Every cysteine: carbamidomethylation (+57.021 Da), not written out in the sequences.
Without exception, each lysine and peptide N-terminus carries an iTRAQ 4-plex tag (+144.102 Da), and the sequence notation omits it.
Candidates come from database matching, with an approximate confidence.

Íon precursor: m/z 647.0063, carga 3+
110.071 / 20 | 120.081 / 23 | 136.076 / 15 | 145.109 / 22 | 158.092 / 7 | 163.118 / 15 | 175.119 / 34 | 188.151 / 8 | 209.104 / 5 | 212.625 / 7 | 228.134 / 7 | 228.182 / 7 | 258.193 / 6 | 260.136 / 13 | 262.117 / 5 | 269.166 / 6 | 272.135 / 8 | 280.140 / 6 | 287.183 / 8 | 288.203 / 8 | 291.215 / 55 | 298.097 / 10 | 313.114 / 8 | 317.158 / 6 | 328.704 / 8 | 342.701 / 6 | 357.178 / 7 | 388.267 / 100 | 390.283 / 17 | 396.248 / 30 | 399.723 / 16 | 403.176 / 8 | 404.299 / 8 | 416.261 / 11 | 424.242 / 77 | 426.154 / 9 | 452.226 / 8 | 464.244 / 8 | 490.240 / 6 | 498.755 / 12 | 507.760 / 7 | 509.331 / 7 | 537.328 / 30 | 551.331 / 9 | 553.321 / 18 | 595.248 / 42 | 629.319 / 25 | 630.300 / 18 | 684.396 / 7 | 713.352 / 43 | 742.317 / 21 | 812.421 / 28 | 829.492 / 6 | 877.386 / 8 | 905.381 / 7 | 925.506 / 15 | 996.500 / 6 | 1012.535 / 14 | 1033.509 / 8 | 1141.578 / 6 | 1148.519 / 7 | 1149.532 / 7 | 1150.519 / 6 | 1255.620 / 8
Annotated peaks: 175.119 y1+, 288.203 y2+, 416.261 y3+, 553.321 y4+, 713.352 y5+, 357.178 y5++, 812.421 y6+, 925.506 y7+, 1012.535 y8+, 1141.578 y9+, 1255.620 y10+, 287.183 b2+, 424.242 b3+, 212.625 b3++, 537.328 b4+, 269.166 b4++, 684.396 b5+, 342.701 b5++, 399.723 b6++, 464.244 b7++, 507.760 b8++, 158.092 y1-NH3+, 996.500 b8-H2O+, 498.755 b8-H2O++, 188.151 a1+, 396.248 a3+, 509.331 a4+, 209.104 internal-AH, 262.117 internal-FN, 298.097 internal-CH, 426.154 internal-CHQ, 110.071 H immonium, 120.081 F immonium, 145.109 tag ion
Likeliest peptide: AAHIFNESLVCHQIR (prob. 0.99)
Mods: only the fixed ones; Monoisotopic mass: 1938.0016 Da; Intensity explained: 53%; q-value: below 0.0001; Source protein: Unconventional myosin-Ib (Myo1b, P46735); Residues: 603-617; Organism: Mus musculus; Residues whose order the peaks leave open: A1-A2

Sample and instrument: The sample under study is from Mus musculus. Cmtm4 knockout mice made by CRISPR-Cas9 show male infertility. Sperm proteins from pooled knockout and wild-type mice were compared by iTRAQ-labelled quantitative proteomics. Recorded for this sample: material: sperm; itraq mix: Cmtm4 knockout and wild type. The proteins had been digested by trypsin. Measured on Q Exactive.